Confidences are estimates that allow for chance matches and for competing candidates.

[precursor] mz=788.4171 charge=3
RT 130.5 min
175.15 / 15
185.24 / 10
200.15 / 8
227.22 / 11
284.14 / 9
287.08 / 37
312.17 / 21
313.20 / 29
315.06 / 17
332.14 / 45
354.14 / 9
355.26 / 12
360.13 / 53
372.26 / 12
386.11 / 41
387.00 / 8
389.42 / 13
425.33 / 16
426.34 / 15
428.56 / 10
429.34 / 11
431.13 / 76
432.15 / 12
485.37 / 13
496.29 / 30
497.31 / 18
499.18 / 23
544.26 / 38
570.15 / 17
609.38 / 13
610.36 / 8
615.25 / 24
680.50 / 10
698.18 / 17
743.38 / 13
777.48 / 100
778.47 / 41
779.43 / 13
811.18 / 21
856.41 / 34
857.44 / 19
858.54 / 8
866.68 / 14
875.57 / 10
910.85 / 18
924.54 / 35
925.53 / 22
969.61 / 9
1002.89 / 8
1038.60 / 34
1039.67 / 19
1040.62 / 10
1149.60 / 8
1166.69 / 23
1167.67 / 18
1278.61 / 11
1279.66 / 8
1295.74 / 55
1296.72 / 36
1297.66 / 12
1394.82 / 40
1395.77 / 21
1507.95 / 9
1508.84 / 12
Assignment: C(+125.05)MALAQLLVEQNFPAIAIHR
P(correct): 99%
Next best: none found
PTMs: N-ethylmaleimide on C1
Elemental formula: C106H171N29O28S2
Calculated mass: 2362.2290 Da
Error: +0.2 ppm
Matched intensity: 72%
Measured neutral mass: 2362.229 Da
Order not fixed by the main ion series: C1-M2
Peak assignments: 777.48 = y7, 431.13 = b3, 1295.74 = y11, 360.13 = b2, 332.14 = a2, 778.47 = y7 iso1, 1394.82 = y12, 544.26 = b4, 1296.72 = y11 iso1, 924.54 = y8, 856.41 = b7, 1038.60 = y9, 496.29 = y4, 615.25 = b5, 1166.69 = y10, 925.53 = y8 iso1, 312.17 = y2, 1395.77 = y12 iso1, 811.18 = y14++, 857.44 = b7 iso1, 1039.67 = y9 iso1, 910.85 = y16++, 1167.67 = y10 iso1, 698.18 = y12++, 425.33 = y3, 175.15 = y1, 609.38 = y5, 743.38 = b6, 485.37 = b8++, 389.42 = y7++, 432.15 = b3 iso1, 372.26 = b6++, 680.50 = y6, 969.61 = b8, 1507.95 = y13, 1149.60 = y10-NH3, 1002.89 = y18++

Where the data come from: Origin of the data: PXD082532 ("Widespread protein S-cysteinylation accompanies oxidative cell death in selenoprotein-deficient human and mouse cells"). Species in the dataset: Homo sapiens and Mus musculus. Experimental condition: extract: in-gel tryptic digest. Proteins were digested with trypsin. Tandem mass spectra were obtained on Orbitrap Fusion Lumos by means of HCD fragmentation. Low-resolution MS/MS; allow 0.5 m/z on fragment masses.